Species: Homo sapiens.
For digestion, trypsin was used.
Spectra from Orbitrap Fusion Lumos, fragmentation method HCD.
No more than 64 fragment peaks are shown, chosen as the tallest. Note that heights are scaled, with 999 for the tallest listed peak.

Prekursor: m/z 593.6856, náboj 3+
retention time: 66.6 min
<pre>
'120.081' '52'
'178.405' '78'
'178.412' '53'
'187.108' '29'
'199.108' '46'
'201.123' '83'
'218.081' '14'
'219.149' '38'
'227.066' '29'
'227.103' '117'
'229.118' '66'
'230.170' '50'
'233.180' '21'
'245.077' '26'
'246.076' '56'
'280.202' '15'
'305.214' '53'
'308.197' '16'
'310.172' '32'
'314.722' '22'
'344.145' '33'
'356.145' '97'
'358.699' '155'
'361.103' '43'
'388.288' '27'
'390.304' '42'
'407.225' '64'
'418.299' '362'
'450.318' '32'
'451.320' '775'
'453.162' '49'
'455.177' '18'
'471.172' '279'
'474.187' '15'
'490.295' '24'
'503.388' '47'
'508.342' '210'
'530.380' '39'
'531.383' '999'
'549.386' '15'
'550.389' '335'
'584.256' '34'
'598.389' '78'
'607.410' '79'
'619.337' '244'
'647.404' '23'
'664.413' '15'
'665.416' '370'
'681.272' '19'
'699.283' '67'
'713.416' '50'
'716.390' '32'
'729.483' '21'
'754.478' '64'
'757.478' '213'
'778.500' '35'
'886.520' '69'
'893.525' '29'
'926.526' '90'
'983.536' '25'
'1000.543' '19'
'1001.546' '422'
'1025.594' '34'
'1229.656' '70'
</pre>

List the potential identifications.
[+304.2071]-LLPEEDLDVK[+304.2071], 0.99

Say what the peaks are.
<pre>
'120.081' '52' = none
'178.405' '78' = none
'178.412' '53' = none
'187.108' '29' = none
'199.108' '46' = PE-CO internal
'201.123' '83' = DL-CO internal
'218.081' '14' = none
'219.149' '38' = none
'227.066' '29' = ED-H2O internal
'227.103' '117' = PE internal
'229.118' '66' = DL internal
'230.170' '50' = none
'233.180' '21' = none
'245.077' '26' = ED internal
'246.076' '56' = none
'280.202' '15' = none
'305.214' '53' = tag ion
'308.197' '16' = none
'310.172' '32' = none
'314.722' '22' = none
'344.145' '33' = DLD internal
'356.145' '97' = PEE internal
'358.699' '155' = none
'361.103' '43' = none
'388.288' '27' = none
'390.304' '42' = a1
'407.225' '64' = none
'418.299' '362' = b1
'450.318' '32' = none
'451.320' '775' = y1
'453.162' '49' = none
'455.177' '18' = none
'471.172' '279' = PEED internal
'474.187' '15' = none
'490.295' '24' = none
'503.388' '47' = a2
'508.342' '210' = none
'530.380' '39' = none
'531.383' '999' = b2
'549.386' '15' = none
'550.389' '335' = y2
'584.256' '34' = PEEDL internal
'598.389' '78' = none
'607.410' '79' = none
'619.337' '244' = none
'647.404' '23' = y3-H2O
'664.413' '15' = none
'665.416' '370' = y3
'681.272' '19' = none
'699.283' '67' = PEEDLD internal
'713.416' '50' = none
'716.390' '32' = none
'729.483' '21' = a4
'754.478' '64' = none
'757.478' '213' = b4
'778.500' '35' = y4
'886.520' '69' = b5
'893.525' '29' = y5
'926.526' '90' = none
'983.536' '25' = b6-H2O
'1000.543' '19' = none
'1001.546' '422' = b6
'1025.594' '34' = none
'1229.656' '70' = b8
</pre>

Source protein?
Mitotic checkpoint serine/threonine-protein kinase BUB1 beta (BUB1B, O60566), residues 638 to 647.

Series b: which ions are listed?
b1, b2, b4, b5, b6 and b8.